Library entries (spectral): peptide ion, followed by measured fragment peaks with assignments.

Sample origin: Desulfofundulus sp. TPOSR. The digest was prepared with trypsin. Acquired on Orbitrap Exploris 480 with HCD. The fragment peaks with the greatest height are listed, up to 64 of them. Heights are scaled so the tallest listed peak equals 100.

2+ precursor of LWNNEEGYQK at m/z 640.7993
101.072 5 imm. Q
102.056 5 imm. E
110.072 4
129.103 22 y1-H2O
130.066 6
130.087 5 y1-NH3
132.082 10
136.077 5 imm. Y
141.103 60
147.078 6
147.114 14 y1
159.077 4
159.092 21 imm. W
187.088 15
217.119 9
240.137 4
248.126 4
257.163 5 y2-H2O
258.148 6 y2-NH3
272.177 46 a2
275.174 7 y2
284.105 5
300.173 30 b2
301.133 6 internal WN
414.214 5 b3
438.236 6 y3
495.258 21 y4
527.296 15
567.237 5
575.749 7 y9-NH3 2+
584.265 5 y9 2+
606.285 4 y5-H2O
612.390 10
623.310 4
624.301 18 y5
631.328 4
632.309 4
707.270 3
726.370 3
753.345 15 y6
766.934 5
824.446 6
835.344 4
850.369 4 y7-NH3
867.386 24 y7
867.963 9
868.407 7
889.407 3
918.491 4
947.388 3
963.446 4
964.405 22 y8-NH3
969.016 7
981.433 100 y8
989.473 3
990.467 6
991.448 4
992.394 3
1033.535 6
1035.499 4
1063.487 7
1098.049 8
1150.493 5 y9-NH3
1167.509 14 y9
How sure: 90%

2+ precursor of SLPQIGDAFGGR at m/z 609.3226
102.056 10
104.053 13
110.072 10
115.087 9
120.082 22 imm. F
129.068 8
129.103 45
132.103 14
136.077 25
143.118 9
157.063 7
173.130 28 a2
175.121 10 y1
183.114 8 b2-H2O
185.167 14
198.126 16 internal PQ-CO
201.125 18 b2
203.141 10
226.120 61 internal PQ
311.174 17
320.972 7
339.208 14 internal LPQ
435.247 9
436.236 10 y4
451.731 8 y9-H2O 2+
465.781 8
469.764 9
494.754 7
500.747 25 y10-NH3 2+
503.768 29
507.269 20 y5
509.262 98 y10 2+
545.265 9
580.308 9
622.297 9 y6
623.351 10
637.366 11
679.320 68 y7
689.364 15
753.413 11
772.367 11
780.427 22
792.407 100 y8
802.442 12
903.411 32
920.466 27 y9
983.528 9
988.494 11
1006.527 24
1016.490 33
1017.521 33 y10
1053.580 8
How sure: 99%

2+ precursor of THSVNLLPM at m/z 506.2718
110.072 4 imm. H
120.082 13
129.103 12
130.066 4
136.076 7
143.119 7
147.114 6
154.024 4
159.093 15
175.121 5
187.139 4
239.116 7 b2
247.113 100 y2
310.179 4
326.149 6 b3
338.428 4
482.311 12
520.316 15
539.262 15 b5
584.310 5
601.015 4
634.332 7 b6-H2O
635.318 4 b6-NH3
652.345 35 b6
733.355 5
747.429 9 b7-H2O
765.430 14 b7
841.410 5
How sure: 99%